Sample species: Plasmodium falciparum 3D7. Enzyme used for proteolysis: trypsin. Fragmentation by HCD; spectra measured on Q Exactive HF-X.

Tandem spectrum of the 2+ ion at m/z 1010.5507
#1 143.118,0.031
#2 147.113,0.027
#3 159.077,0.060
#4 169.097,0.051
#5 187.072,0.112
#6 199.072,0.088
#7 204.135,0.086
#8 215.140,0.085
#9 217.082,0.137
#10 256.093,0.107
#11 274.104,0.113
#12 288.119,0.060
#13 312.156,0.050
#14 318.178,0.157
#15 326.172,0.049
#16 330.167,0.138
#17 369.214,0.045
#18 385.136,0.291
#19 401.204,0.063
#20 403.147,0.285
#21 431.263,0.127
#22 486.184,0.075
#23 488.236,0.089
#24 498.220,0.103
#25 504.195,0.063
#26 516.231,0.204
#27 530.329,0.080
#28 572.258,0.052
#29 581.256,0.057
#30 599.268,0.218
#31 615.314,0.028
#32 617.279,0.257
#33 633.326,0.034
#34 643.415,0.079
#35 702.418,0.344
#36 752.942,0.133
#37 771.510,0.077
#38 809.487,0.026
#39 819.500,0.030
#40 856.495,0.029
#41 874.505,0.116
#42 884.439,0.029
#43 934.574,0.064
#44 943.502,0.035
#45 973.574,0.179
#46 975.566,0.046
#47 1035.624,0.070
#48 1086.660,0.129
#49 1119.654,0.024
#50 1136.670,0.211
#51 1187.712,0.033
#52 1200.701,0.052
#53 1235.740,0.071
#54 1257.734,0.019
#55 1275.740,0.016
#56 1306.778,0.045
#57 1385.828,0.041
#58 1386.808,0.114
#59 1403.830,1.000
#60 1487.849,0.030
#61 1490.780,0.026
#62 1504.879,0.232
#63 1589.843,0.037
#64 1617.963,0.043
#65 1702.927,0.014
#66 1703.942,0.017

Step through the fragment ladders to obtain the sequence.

In neutral form, the 2+ precursor at m/z 1010.5507 has a mass of 2019.087 Da.

For the y series, read from the C-terminus and start from water plus a proton (19.018):
y1 147.113: +128.095 = K
y2 204.135: +57.022 = G
y3 318.178: +114.043 = N
y4 431.263: +113.085 = L/I
y5 530.329: +99.066 = V
y6 643.415: +113.086 = L/I
y7 771.510: +128.095 = K
y8 934.574: +163.064 = Y
y9 1035.624: +101.050 = T
y10 1136.670: +101.046 = T
y11 1235.740: +99.070 = V
y12 1306.778: +71.038 = A
y13 1403.830: +97.052 = P
y14 1504.879: +101.049 = T
y15 1617.963: +113.084 = L/I
Difference between MH+ and the last y ion: 402.13 = an open gap

b ladder, starting at 1.007 for a proton, read from the N-terminus:
b? 187.072: +186.065 = a gap (could be W, or A + D, or E + G, in either order)
b? 274.104: +87.032 = S
b? 403.147: +129.043 = E
b? 516.231: +113.084 = L/I
b? 617.279: +101.048 = T
b? 884.439: +267.160 = an open gap
b? 1490.780: +606.341 = an open gap
b? 1589.843: +99.063 = V
b? 1702.927: +113.084 = L/I
The whole peptide (MH+ - H2O) lies 299.16 above the last b ion, matching a gap (could be L/I + W, in either order)

Putting the steps together: (186.065 Da)SELTPAVTTYKLVLNGK. This is not a full sequence. I and L are not distinguished.

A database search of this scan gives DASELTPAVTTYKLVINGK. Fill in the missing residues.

DA weighs 186.064, for the gap of 186.065.
Peptide mass: 2019.089 Da (calculated).

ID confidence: 0.99
Peak annotations:
- 147.113: y1 +K
- 204.135: y2 +G
- 318.178: y3 +N
- 431.263: y4 +I
- 530.329: y5 +V
- 643.415: y6 +L
- 771.510: y7 +K
- 934.574: y8 +Y
- 1035.624: y9 +T
- 1136.670: y10 +T
- 1235.740: y11 +V
- 1306.778: y12 +A
- 1403.830: y13 +P
- 702.418: y13++
- 1504.879: y14 +T
- 752.942: y14++
- 1617.963: y15 +L
- 809.487: y15++
- 187.072: b2 +DA
- 274.104: b3 +S
- 403.147: b4 +E
- 516.231: b5 +L
- 617.279: b6 +T
- 884.439: b9 +PAV
- 1490.780: b14
- 1589.843: b15 +V
- 1702.927: b16 +I
- 1385.828: y13-H2O
- 1386.808: y13-NH3
- 1487.849: y14-NH3
- 256.093: b3-H2O
- 385.136: b4-H2O
- 498.220: b5-H2O
- 599.268: b6-H2O
- 159.077: a2
- 488.236: a5
- 169.097: int PA
- 199.072: int SE-H2O
- 215.140: int LT
- 217.082: int SE
- 288.119: int ASE
- 312.156: int SEL-H2O
- 330.167: int SEL
- 369.214: int TPAV
- 401.204: int ASEL
- 633.326: int PAVTTY
- 1703.942: b16 M+1